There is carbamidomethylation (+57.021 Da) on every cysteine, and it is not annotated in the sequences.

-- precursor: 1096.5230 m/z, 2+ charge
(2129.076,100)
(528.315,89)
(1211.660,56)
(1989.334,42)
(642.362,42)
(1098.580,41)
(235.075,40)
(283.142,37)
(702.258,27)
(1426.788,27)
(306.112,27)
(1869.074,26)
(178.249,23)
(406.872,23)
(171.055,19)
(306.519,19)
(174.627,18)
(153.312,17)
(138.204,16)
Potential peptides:
  M(+15.99)SASEEDSKIDLLDNPANVK (fairly high, 90%)
Modified residues: oxidation on M1 | Theoretical neutral mass: 2191.0314 Da | Intensity explained: 56% | Bonds covered: 7 of 19 | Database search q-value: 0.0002 | Neutral mass: 2191.031 Da
Annotation: 235.075: b2+ | 283.142: int(NPA) | 306.112: b3+ | 528.315: y5+ | 642.362: y6+ | 702.258: b7-CH4SO+ | 1098.580: y10+ | 1211.660: y11+ | 1426.788: y13+

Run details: Organisms in this study: Spodoptera frugiperda and Trichoplusia ni. Sample details: strain: High Five; material: cells; extract: tryptic peptides, high pH reversed-phase prefractionated; method: MaxQuant Andromeda peak list, HCD FTMS. The protease used was trypsin. Charge deconvolution was applied to those fragments whose charge was readable.